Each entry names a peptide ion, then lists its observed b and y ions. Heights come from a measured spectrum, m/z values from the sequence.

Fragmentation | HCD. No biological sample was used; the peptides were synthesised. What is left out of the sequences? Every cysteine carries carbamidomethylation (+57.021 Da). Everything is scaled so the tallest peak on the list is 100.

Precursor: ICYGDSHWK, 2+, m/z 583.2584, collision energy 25
147.113 3 y(1)
274.122 46 b(2)
333.192 7 y(2)
437.185 5 b(3)
446.701 2 y(7)²⁺
470.251 1 y(3)
526.716 56 y(8)²⁺
557.283 7 y(4)
609.234 2 b(5)
672.310 3 y(5)
729.331 25 y(6)
833.325 3 b(7)
892.395 100 y(7)
1052.425 22 y(8)

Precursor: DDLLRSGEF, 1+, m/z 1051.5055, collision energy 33
166.086 1 y(1)
231.061 6 b(2)
344.145 43 b(3)
439.182 1 y(4)
457.229 8 b(4)
595.283 6 y(5)
613.330 18 b(5)
700.362 3 b(6)
708.367 5 y(6)
757.384 2 b(7)
821.452 100 y(7)
886.427 16 b(8)
936.479 47 y(8)

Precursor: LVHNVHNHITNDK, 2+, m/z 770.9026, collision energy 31
147.113 8 y(1)
213.160 5 b(2)
262.140 16 y(2)
350.219 39 b(3)
376.183 19 y(3)
464.262 26 b(4)
476.249 13 b(8)²⁺
477.230 53 y(4)
532.791 6 b(9)²⁺
563.330 22 b(5)
590.314 17 y(5)
596.297 11 y(10)²⁺
640.336 3 b(11)²⁺
664.826 100 y(11)²⁺
697.850 17 b(12)²⁺
700.389 10 b(6)
714.361 11 y(12)²⁺
727.373 17 y(6)
814.432 9 b(7)
841.416 22 y(7)
951.491 22 b(8)
978.475 46 y(8)
1064.575 13 b(9)
1077.544 20 y(9)
1191.587 30 y(10)
1328.645 11 y(11)
1394.692 4 b(12)
1427.714 3 y(12)

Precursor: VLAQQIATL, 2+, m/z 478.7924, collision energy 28
132.102 73 y(1)
213.160 41 b(2)
233.150 100 y(2)
284.197 11 b(3)
304.187 6 y(3)
412.255 13 b(4)
540.314 50 b(5)
653.398 26 b(6)
724.435 18 b(7)
825.483 9 b(8)

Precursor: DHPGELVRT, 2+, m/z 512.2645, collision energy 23
253.093 92 b(2)
386.222 8 y(7)²⁺
454.751 8 y(8)²⁺
771.436 100 y(7)

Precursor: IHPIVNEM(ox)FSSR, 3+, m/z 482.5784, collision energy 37
175.119 39 y(1)
251.150 100 b(2)
262.151 17 y(2)
348.203 11 b(3)
349.183 65 y(3)
402.224 2 b(7)²⁺
461.287 21 b(4)
496.251 99 y(4)
560.355 13 b(5)
643.287 9 y(5)
674.398 11 b(6)
772.329 4 y(6)
803.441 8 b(7)
886.372 5 y(7)
985.441 4 y(8)

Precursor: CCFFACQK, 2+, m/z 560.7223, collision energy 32
147.113 32 y(1)
275.171 16 y(2)
321.069 66 b(2)
435.202 48 y(3)
468.137 34 b(3)
480.707 6 y(7)²⁺
506.239 68 y(4)
615.205 6 b(4)
653.308 74 y(5)
686.242 7 b(5)
800.376 100 y(6)
960.407 20 y(7)

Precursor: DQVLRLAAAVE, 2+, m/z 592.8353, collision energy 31
148.060 55 y(1)
244.093 20 b(2)
247.129 35 y(2)
318.166 3 y(3)
343.161 6 b(3)
389.203 2 y(4)
398.737 7 b(7)²⁺
434.256 30 b(8)²⁺
469.775 13 b(9)²⁺
612.346 5 b(5)
725.430 4 b(6)
729.425 4 y(7)
796.468 15 b(7)
842.509 9 y(8)
867.505 31 b(8)
938.542 100 b(9)
941.578 13 y(9)
1037.610 24 b(10)

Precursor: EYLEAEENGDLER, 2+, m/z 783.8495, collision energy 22
175.119 11 y(1)
293.113 53 b(2)
304.162 11 y(2)
406.197 28 b(3)
417.246 11 y(3)
516.733 3 y(9)²⁺
532.273 6 y(4)
535.240 25 b(4)
581.255 9 y(10)²⁺
589.294 27 y(5)
606.277 20 b(5)
637.797 48 y(11)²⁺
703.337 40 y(6)
719.328 5 y(12)²⁺
735.320 15 b(6)
832.380 61 y(7)
864.362 8 b(7)
961.422 76 y(8)
978.405 4 b(8)
1032.459 100 y(9)
1035.427 1 b(9)
1150.453 2 b(10)
1161.502 64 y(10)
1263.538 2 b(11)
1274.586 26 y(11)
1392.580 2 b(12)

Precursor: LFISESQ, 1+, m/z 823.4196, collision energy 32
147.076 22 y(1)
234.108 61 y(2)
261.160 100 b(2)
363.151 6 y(3)
374.244 11 b(3)
450.183 13 y(4)
461.276 7 b(4)
563.267 7 y(5)

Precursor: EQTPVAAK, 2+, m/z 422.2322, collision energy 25
147.113 11 y(1)
218.150 13 y(2)
243.158 14 y(5)²⁺
258.108 10 b(2)
289.187 29 y(3)
293.682 8 y(6)²⁺
388.255 8 y(4)
485.308 100 y(5)
586.356 54 y(6)
714.414 1 y(7)